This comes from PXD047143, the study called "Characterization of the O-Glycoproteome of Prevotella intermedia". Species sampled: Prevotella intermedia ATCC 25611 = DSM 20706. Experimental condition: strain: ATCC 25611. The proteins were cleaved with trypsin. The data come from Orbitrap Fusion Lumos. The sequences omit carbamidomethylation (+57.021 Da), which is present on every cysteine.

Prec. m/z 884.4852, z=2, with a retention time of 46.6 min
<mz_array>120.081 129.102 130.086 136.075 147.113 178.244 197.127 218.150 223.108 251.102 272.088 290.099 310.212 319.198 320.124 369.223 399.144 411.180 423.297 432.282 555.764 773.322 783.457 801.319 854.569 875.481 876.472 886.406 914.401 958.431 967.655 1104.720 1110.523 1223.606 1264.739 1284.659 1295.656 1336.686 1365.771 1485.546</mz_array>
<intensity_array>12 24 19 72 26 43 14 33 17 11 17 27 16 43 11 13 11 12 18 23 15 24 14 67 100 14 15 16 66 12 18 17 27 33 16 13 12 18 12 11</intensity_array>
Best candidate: SDSLTCHIPVILLTAK - 0.99
Modified residues: only the fixed ones
Formula: C78H134N20O24S
Precursor mass error: -2.4 ppm
Bonds covered: 12 of 15
Observed mass: 1766.956 Da
Order taken from the database: S1-D2, L4-T5, P9-V10
Matched peaks:
ion	m/z
y1+	147.113
y2+	218.150
y3+	319.198
y4+	432.282
y8+	854.569
y9+	967.655
y10+	1104.720
y11+	1264.739
y14++	783.457
b3+	290.099
b7+	801.319
b8+	914.401
b10+	1110.523
b10++	555.764
b11+	1223.606
b12+	1336.686
y1-H2O+	129.102
y1-NH3+	130.086
b3-H2O+	272.088
a7+	773.322
a8+	886.406
precursor-H2O++	875.481
int. PV	197.127
int. IPV	310.212
int. TCH	399.144
int. CHI	411.180
int. IPVI	423.297